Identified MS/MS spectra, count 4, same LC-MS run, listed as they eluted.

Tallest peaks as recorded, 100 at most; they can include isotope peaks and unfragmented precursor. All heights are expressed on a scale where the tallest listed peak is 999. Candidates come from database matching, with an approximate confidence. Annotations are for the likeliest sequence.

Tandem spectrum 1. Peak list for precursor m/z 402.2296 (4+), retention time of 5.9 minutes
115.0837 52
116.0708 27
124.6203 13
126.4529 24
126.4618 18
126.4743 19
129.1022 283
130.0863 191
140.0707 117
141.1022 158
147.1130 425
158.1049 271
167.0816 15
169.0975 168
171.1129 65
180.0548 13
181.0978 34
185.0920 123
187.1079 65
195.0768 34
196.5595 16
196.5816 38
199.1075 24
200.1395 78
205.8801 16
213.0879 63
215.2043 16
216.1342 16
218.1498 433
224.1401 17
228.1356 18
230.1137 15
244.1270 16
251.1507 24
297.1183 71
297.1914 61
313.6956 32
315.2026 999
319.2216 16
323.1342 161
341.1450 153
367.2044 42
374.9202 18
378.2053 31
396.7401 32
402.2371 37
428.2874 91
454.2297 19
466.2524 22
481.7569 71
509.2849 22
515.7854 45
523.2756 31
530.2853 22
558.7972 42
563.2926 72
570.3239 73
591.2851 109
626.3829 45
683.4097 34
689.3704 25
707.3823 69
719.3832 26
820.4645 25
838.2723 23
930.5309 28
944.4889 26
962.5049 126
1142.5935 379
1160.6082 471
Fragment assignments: y3 315.2026; b10-H2O 1160.6082; y2 218.1498; y1 147.1130; y1-H2O 129.1022; y3 2+ 158.1049; y1-NH3 130.0863; int(PA) 169.0975; int(PA-CO) 141.1022; b3-H2O 341.1450; b8-H2O 962.5049; b5-H2O 591.2851; y4 428.2874; y2-H2O 200.1395; b8-H2O 2+ 481.7569; int(PT-CO) 171.1129; b2-H2O 213.0879; y3-H2O 297.1914; y6 626.3829; int(PT-H2O) 181.0978; y6 2+ 313.6956; b6-H2O 719.3832; int(PT) 199.1075; int(LH) 251.1507; int(HKKD) 509.2849; b9-H2O 2+ 530.2853; b4-H2O 454.2297; int(KD) 244.1270; int(KD-CO) 216.1342; int(TQ) 230.1137
Top hit: ETQLHKKDPTLPAK
P(correct): 0.90
Molecular formula: C71H120N20O22
Protein match: Uncharacterized protein (SMACR_05766, A0A8S8ZQQ4)
Location: 97-110
Stretches of unproven order: E1-D8, P9-T10

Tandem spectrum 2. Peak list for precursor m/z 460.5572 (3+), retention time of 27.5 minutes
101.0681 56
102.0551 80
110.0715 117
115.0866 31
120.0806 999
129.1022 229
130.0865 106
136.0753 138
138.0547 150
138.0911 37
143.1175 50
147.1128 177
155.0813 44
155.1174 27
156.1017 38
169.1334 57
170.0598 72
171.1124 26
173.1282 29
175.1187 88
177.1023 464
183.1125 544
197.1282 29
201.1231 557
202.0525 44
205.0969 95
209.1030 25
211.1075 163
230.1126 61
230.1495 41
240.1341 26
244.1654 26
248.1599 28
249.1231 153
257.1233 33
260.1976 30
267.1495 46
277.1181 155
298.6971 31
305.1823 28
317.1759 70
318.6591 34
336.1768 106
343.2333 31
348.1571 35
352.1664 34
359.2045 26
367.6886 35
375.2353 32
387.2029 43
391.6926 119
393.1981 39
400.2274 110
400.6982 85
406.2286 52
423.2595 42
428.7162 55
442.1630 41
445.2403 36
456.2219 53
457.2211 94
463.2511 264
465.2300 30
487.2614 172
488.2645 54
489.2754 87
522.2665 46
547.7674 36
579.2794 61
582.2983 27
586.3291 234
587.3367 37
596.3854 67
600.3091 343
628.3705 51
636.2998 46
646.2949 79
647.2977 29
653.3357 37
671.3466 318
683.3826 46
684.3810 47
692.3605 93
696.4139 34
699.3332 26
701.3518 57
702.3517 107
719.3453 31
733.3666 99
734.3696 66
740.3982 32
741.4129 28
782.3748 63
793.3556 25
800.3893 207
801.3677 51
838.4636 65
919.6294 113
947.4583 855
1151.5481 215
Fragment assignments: F immonium 120.0806; y9 947.4583; a2 201.1231; int(GF-CO) 177.1023; y6 600.3091; y7 671.3466; y5 463.2511; y1-H2O 129.1022; y11 1151.5481; y8 800.3893; y1 147.1128; b2-H2O 211.1075; int(FE) 277.1181; int(FE-CO) 249.1231; y8-H2O 2+ 391.6926; H immonium 110.0715; y7 2+ 336.1768; y1-NH3 130.0865; int(GF) 205.0969; y8 2+ 400.6982; a1 102.0551; y8-H2O 782.3748; y4 406.2286; y2-H2O 230.1495; y7-H2O 653.3357; y5-H2O 445.2403; y10 2+ 547.7674; int(FEA) 348.1571; int(GFF) 352.1664; y9-H2O 2+ 465.2300; y2 248.1599; y3 305.1823; y6-H2O 582.2983; int(AH) 209.1030
Top hit: EVGFFEAHGTGTK
P(correct): 0.99
Molecular formula: C62H90N16O20
Protein match: Polyketide synthase protein (SMACR_07685, A0A8S8ZY07)
Location: 336-348
Stretches of unproven order: E1-V2
Likely interfering peptide: TKLPTPGPVSPAGR (3+, m/z 459.93): y1 175.1187; b3 343.2333; y4 400.2274; y5 487.2614; y6 586.3291; y7 683.3826

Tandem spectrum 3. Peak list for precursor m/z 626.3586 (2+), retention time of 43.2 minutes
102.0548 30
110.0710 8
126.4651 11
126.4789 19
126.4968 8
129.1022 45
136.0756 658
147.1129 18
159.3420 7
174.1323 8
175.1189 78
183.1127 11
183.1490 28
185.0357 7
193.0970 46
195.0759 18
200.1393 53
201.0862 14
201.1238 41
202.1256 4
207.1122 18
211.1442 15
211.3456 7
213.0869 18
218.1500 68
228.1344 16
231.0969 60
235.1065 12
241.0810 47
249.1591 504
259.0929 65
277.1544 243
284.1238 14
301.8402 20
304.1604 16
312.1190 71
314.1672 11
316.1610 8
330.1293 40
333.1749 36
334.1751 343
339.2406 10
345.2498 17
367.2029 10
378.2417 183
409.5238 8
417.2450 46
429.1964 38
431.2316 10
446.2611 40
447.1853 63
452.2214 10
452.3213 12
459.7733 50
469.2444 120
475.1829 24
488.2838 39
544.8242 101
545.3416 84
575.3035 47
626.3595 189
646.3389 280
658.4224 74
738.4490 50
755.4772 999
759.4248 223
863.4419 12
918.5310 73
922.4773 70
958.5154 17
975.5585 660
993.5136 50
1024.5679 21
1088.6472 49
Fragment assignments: y6 755.4772; y8 975.5585; Y immonium 136.0756; a2 249.1591; b3 334.1751; b2 277.1544; precursor 2+ 626.3595; y6 2+ 378.2417; y9 2+ 544.8242; y4 545.3416; y1 175.1189; y5 658.4224; y7 918.5310; y7 2+ 459.7733; y6-NH3 738.4490; y9 1088.6472; y3 417.2450; y8 2+ 488.2838; E immonium 102.0548; int(PI-CO) 183.1490; y2 304.1604; int(PI) 211.1442; int(PIKL) 452.3213; int(LGYP) 431.2316; int(PIK) 339.2406; b3-H2O 316.1610
Top hit: YLGYPIKLER
P(correct): 0.99
Molecular formula: C60H94N14O15
Protein match: CSN8/PSMD8/EIF3K domain-containing protein (SMACR_03534, A0A8S9A2V4)
Location: 157-166
Stretches of unproven order: none
Likely interfering peptide: EEAYIAELDAK (2+, m/z 626.31): y1 147.1129; y2 218.1500; b2 259.0929; b3 330.1293; y3 333.1749; y4 446.2611; y5 575.3035; y6 646.3389; y7 759.4248

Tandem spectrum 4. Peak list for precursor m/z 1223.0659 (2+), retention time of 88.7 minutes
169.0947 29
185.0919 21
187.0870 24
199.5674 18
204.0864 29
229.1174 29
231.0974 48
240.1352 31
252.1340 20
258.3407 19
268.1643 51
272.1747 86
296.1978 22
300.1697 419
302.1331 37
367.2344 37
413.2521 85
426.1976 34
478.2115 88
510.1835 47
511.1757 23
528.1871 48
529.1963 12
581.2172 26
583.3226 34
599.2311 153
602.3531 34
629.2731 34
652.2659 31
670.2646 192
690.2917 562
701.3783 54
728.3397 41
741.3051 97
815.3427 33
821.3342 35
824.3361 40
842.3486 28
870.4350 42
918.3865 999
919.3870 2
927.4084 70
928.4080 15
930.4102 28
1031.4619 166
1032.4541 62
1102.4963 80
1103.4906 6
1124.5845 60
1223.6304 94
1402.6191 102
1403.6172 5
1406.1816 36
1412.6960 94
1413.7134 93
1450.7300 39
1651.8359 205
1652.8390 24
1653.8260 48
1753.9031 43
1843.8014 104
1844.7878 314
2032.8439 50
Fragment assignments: y8 918.3865; y6 690.2917; b2 300.1697; y17 1844.7878; y9 1031.4619; y13 1402.6191; y4 478.2115; a2 272.1747; b3 413.2521; y10 1102.4963; y19 2032.8439; y7 821.3342; b5-H2O 583.3226; y10 isotope 1103.4906; y13 isotope 1403.6172; y8 isotope 919.3870
Top hit: LWLSTPESEGGWALPMPDSDEK
P(correct): 0.90
Molecular formula: C109H161N25O37S
Protein match: TauD/TfdA-like domain-containing protein (SMACR_02737, A0A8S9A6P8)
Location: 364-385
Stretches of unproven order: L1-W2, S4-T5, P6-E9, G10-W12, P17-D18, S19-K22

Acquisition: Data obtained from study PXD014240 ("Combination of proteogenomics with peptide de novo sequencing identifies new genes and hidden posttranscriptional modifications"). Sample: Sordaria macrospora. Recorded for this sample: strain: R19027 (wild type); genotype: wild type; genome: PRJNA391581; material: mycelium; time: 7 days; medium: BMM liquid medium; method: trypsin digestion, pH 8. Digestion protease: trypsin.